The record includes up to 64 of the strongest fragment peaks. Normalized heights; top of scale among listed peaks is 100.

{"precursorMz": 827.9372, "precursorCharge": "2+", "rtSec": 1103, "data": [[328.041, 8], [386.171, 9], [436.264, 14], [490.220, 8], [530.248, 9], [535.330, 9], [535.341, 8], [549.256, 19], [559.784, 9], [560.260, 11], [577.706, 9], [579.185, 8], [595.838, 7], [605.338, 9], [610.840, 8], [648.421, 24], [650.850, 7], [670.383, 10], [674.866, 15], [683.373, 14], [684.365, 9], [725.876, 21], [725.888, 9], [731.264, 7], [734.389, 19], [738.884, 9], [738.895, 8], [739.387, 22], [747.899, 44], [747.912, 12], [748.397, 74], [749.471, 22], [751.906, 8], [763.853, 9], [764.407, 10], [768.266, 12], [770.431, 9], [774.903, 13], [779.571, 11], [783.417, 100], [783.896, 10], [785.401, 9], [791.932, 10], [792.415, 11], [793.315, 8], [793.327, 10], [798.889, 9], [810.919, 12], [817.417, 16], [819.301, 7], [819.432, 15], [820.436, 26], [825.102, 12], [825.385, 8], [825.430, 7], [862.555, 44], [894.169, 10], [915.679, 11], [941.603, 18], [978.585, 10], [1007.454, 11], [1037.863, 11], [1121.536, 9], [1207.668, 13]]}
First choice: VHKAVLTIDETGTEAA [99%]
Elemental formula: C71H119N19O26
Neutral mass: 1653.860 Da
Residues the ladder does not order: V1-A4, D9-E10, G12-T13
Fragment annotation: y6 = 549.256; y8 = 793.327; y10 = 1007.454; b4 = 436.264; b5 = 535.330; b6 = 648.421; b7 = 749.471; b8 = 862.555; b11 = 1207.668; b13^2+ = 683.373; b14^2+ = 747.899; b15^2+ = 783.417; b13-17^2+ = 674.866; b14-18^2+ = 738.884; b14-17^2+ = 739.387; b15-17^2+ = 774.903; precursor-17^2+ = 819.432; b14^2+ M+1 = 748.397

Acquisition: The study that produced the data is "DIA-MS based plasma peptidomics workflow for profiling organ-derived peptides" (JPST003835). Sample organism: Mus musculus. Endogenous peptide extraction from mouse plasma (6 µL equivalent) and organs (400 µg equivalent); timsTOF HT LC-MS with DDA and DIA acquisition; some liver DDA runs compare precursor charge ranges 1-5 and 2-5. The sample: material: liver; extract: endogenous peptide extract. Protease digestion: not performed. Analysis was carried out on timsTOF HT.